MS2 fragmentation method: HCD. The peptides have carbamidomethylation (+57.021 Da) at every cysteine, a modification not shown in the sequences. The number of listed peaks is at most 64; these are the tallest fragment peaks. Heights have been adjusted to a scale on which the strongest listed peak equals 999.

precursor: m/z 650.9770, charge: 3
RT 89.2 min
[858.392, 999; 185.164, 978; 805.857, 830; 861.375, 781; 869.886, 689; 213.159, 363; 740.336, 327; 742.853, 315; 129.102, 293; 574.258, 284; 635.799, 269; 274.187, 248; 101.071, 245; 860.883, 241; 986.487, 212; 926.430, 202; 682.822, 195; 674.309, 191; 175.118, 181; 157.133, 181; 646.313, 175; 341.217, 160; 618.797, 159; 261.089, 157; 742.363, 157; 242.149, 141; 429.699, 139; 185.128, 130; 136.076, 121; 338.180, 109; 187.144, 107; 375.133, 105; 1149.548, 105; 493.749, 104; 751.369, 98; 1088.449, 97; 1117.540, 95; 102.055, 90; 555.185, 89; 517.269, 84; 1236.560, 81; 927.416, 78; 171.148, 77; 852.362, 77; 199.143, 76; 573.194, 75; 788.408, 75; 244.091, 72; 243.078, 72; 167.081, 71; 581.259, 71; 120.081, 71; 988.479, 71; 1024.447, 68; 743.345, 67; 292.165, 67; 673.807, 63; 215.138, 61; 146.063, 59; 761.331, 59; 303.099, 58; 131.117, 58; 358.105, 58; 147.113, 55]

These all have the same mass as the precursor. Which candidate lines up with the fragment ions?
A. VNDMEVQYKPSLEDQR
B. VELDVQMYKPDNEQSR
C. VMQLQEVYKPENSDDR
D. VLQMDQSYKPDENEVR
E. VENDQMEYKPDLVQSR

D = VLQMDQSYKPDENEVR. b and y ions with a match: 3 for A, 2 for B, 3 for C, 17 for D and 2 for E.

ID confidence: 99%
Peak identities:
101.071,immonium Q
102.055,immonium E
136.076,immonium Y
175.118,y1
185.164,a2
213.159,b2
242.149,int. LQ
244.091,int. DQ
274.187,y2
292.165,int. YK
341.217,b3
375.133,int. QMD
429.699,y7^2
493.749,y8^2
517.269,y4
618.797,y10^2
646.313,y5
674.309,y11-NH3^2
682.822,y11^2
740.336,y12^2
805.857,y13^2
858.392,y7
860.883,y14-H2O^2
861.375,y14-NH3^2
869.886,y14^2
926.430,y15^2
986.487,y8
1149.548,y9